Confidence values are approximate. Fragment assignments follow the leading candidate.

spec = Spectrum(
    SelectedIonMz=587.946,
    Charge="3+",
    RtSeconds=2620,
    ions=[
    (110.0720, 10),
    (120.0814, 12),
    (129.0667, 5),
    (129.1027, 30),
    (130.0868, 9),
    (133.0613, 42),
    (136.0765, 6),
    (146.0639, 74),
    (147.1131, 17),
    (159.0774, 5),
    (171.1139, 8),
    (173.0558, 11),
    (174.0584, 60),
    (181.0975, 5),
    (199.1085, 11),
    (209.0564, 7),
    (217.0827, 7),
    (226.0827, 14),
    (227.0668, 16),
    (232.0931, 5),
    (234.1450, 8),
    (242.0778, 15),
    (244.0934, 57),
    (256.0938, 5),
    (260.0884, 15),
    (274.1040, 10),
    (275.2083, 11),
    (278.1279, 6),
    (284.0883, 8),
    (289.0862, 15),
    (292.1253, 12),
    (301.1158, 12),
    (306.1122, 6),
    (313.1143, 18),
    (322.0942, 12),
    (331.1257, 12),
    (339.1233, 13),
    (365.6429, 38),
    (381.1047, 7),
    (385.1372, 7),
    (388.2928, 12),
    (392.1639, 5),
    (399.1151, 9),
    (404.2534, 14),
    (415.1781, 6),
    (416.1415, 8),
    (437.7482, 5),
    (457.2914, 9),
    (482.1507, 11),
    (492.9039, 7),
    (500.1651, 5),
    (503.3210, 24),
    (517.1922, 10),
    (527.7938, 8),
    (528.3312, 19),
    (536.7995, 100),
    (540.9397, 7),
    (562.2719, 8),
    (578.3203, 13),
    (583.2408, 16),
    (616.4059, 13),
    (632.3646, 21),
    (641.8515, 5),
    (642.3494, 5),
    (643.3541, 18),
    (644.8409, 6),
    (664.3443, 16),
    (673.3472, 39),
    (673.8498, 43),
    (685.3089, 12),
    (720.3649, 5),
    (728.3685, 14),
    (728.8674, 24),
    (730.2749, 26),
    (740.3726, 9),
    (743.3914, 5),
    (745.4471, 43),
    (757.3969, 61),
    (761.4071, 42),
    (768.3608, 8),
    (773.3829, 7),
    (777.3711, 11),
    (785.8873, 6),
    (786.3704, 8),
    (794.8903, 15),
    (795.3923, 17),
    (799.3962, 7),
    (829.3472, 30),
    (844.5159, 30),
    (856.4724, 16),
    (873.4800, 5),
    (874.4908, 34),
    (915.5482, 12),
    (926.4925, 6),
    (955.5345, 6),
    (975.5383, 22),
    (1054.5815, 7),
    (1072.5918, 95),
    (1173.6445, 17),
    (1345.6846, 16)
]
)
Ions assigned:
mz,ion
147.1131,y1 +K
275.2083,y2 +K
388.2928,y3 +L
503.3210,y4 +D
632.3646,y5 +E
761.4071,y6 +E
874.4908,y7 +L
437.7482,y7(2+)
975.5383,y8 +T
1072.5918,y9 +P
536.7995,y9(2+)
1173.6445,y10 +T
644.8409,y11(2+) +D
1345.6846,y12 +G
673.3472,y12(2+)
794.8903,y14(2+) +DQ
174.0584,b1 +(+42.01)-M
289.0862,b2 +D
129.1027,y1-H2O
130.0868,y1-NH3
743.3914,y6-H2O
856.4724,y7-H2O
1054.5815,y9-H2O
527.7938,y9-H2O(2+)
578.3203,y10-H2O(2+)
664.3443,y12-H2O(2+)
728.3685,y13-H2O(2+)
728.8674,y13-NH3(2+)
785.8873,y14-H2O(2+)
786.3704,y14-NH3(2+)
146.0639,a1
171.1139,int TP-CO
173.0558,int GD
181.0975,int TP-H2O
199.1085,int TP
217.0827,int DT
244.0934,int DQ
256.0938,int GDT-H2O
274.1040,int GDT
301.1158,int DQG
416.1415,int DQGD
685.3089,int PTLEED
673.8498,y12(2+) 13C
795.3923,y14(2+) 13C
Best hit: (+42.01)-MDQGDTPTLEEDLKK
Probability: 99%
Competing matches: -
Chemical formula: C73H120N18O30S | Share of listed intensity explained: 57% | Source protein: Triacylglycerol hydrolase DDHD2 (DDHD2, O94830) | Location: 382-396 | Observed mass: 1760.816 Da

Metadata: Biological source: Homo sapiens. Fragmentation: HCD.